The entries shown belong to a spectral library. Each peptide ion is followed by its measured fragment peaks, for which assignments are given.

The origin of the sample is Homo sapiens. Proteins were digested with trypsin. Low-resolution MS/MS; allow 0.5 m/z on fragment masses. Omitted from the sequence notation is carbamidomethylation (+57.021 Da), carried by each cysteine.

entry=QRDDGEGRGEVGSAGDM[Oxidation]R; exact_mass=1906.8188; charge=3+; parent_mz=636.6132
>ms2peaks
(258.08,16%) <b4^2>
(259.13,2%)
(322.11,16%) <y2>
(323.22,4%)
(328.11,1%)
(357.33,2%)
(400.22,2%) <b3>
(449.20,2%)
(458.20,2%)
(484.25,2%)
(515.11,7%) <b4>
(572.39,20%) <b5>
(600.50,14%) <b11^2>
(604.40,52%) <y12^2>
(609.58,66%)
(615.53,100%)
(618.45,31%)
(624.75,14%)
(627.12,19%)
(665.46,6%)
(684.37,2%) <b6-17>
(697.51,10%) <y14^2>
(698.25,2%)
(701.34,5%) <b6>
(709.31,2%) <y7>
(736.49,4%) <b15^2>
(755.67,2%)
(776.33,4%)
(785.16,47%) <b16-18^2>
(785.95,23%)
(788.38,2%)
(794.08,85%) <b16^2>
(794.86,16%)
(795.48,3%)
(812.57,2%)
(852.49,2%)
(867.76,1%)
(886.57,2%)
(915.32,1%)
(1072.54,5%)
Certainty: 0.99

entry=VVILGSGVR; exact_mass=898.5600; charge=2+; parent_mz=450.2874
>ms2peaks
(171.10,19%) <a2>
(175.14,8%) <y1>
(181.01,8%) <b2-18>
(199.09,43%) <b2>
(227.09,6%)
(249.19,6%)
(250.14,4%)
(303.28,8%)
(304.24,6%)
(312.28,34%) <b3>
(313.30,10%)
(321.63,33%)
(322.25,10%)
(351.29,38%) <y7^2>
(358.17,22%)
(364.77,13%)
(425.31,62%) <b4>
(432.31,42%)
(433.27,32%)
(439.42,22%)
(440.14,36%)
(441.04,42%) <p-18^2>
(441.96,46%)
(475.27,96%) <y5>
(476.26,19%) <y5 13C>
(502.28,7%)
(534.61,8%)
(549.09,9%)
(561.45,9%)
(576.91,14%)
(582.61,9%)
(585.42,7%)
(588.36,48%) <y6>
(589.36,11%) <y6 13C>
(626.41,9%) <b7>
(701.48,100%) <y7>
(702.50,39%) <y7 13C>
(715.45,12%)
(719.46,7%)
(725.37,6%) <b8>
Certainty: 0.99